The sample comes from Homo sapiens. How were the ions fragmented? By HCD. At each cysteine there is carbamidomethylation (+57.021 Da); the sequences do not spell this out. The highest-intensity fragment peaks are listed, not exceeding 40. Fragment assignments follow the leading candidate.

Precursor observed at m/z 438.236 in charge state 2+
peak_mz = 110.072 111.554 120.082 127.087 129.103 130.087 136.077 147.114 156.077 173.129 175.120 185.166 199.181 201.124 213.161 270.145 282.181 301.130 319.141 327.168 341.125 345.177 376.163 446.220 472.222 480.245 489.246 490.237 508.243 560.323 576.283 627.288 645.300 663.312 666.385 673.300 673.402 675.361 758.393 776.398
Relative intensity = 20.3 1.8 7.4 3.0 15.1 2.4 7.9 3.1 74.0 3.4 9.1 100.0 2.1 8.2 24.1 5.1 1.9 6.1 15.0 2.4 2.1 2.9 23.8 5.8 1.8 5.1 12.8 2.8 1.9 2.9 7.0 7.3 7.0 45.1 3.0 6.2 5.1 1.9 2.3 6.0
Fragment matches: 185.17 = a2, 156.08 = y1, 663.31 = y6, 213.16 = b2, 376.16 = y3, 110.07 = imm(H), 319.14 = y2, 489.25 = y4, 201.12 = int(LS), 136.08 = imm(Y), 576.28 = y5, 645.30 = y6-H2O, 301.13 = y2-H2O, 776.40 = y7, 173.13 = int(LS-CO), 345.18 = int(SSLG), 758.39 = y7-H2O, 282.18 = b3-H2O
First choice: VLSSLGYH (0.99)
Theoretical neutral mass: 874.4549 Da
Cleavages seen: 7 of 7
From protein: Lysophosphatidylserine lipase ABHD12 (ABHD12, Q8N2K0)
Residues: 192-199
Species: Homo sapiens
Stretches of unproven order: none